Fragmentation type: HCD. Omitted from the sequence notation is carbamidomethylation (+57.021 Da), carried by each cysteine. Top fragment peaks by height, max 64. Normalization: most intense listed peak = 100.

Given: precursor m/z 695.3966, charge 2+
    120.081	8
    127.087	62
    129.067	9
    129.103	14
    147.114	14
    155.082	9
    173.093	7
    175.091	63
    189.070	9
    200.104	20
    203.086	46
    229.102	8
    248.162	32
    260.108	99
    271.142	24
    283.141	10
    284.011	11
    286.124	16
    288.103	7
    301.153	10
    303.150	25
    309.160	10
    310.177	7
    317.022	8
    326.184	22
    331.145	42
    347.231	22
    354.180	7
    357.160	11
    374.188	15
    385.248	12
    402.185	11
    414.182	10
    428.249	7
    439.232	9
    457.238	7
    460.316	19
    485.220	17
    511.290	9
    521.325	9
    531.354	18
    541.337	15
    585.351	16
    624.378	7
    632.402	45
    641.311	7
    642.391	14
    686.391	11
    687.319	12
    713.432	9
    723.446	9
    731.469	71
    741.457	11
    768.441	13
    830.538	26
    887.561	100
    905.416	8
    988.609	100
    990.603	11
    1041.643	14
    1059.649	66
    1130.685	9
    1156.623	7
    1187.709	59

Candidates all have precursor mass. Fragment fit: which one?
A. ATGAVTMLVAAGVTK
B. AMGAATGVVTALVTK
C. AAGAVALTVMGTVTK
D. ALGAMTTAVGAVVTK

It's B: AMGAATGVVTALVTK. Matches (b and y ions) = 5 for A, 17 for B, 5 for C and 3 for D.

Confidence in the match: very strong
Assignments: 147.11 y1, 248.16 y2, 347.23 y3, 460.32 y4, 531.35 y5, 632.40 y6, 731.47 y7, 830.54 y8, 887.56 y9, 988.61 y10, 1059.65 y11, 1130.69 y12, 1187.71 y13, 203.09 b2, 260.11 b3, 331.15 b4, 402.19 b5, 129.10 y1-18, 1041.64 y11-18, 521.33 y11-18^2, 585.35 y13-18^2, 485.22 b6-18, 641.31 b8-18, 175.09 a2, 303.15 a4, 374.19 a5, 686.39 precursor-18^2, 129.07 GA internal, 155.08 AT-18 internal, 173.09 AT internal, 189.07 MG internal, 200.10 GAA internal, 301.15 GAAT internal, 385.25 VTAL internal